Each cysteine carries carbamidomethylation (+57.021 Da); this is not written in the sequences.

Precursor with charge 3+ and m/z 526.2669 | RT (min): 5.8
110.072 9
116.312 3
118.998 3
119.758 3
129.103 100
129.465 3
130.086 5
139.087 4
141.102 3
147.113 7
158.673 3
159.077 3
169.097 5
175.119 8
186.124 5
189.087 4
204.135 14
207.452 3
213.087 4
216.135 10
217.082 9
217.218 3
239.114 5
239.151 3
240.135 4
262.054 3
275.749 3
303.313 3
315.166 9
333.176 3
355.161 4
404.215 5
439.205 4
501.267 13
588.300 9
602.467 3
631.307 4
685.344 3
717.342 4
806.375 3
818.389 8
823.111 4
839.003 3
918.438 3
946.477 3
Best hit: SKTDAQKTESPAEGK (prob. 99%)
Mods: none | Molecular formula: C64H109N19O27 | Theoretical neutral mass: 1575.7740 Da | Precursor mass error: +3.1 ppm | Intensity explained: 64% | Backbone bonds with an ion: 10 of 14 | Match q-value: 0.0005 | Observed mass: 1575.779 Da
Interpreted peaks: y1-H2O (129.103), y2 (204.135), y5 (501.267), b2 (216.135), y6 (588.300), y3-H2O (315.166), y8 (818.389), y1 (147.113), y1-NH3 (130.086), y4 (404.215), y2-H2O (186.124), PAEG internal (355.161), y7 (717.342), b6 (631.307), y9 (946.477), y3 (333.176)

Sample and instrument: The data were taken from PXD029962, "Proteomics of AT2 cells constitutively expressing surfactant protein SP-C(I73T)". The analysed material came from Mus musculus. The sample: strain: C57BL/6J; material: isolated lung alveolar type 2 cells; genotype: Sftpc I73T knock-in (I73T/CreERT). Protein digestion was performed with trypsin. Instrument used: Q Exactive HF. Fragmentation used: HCD.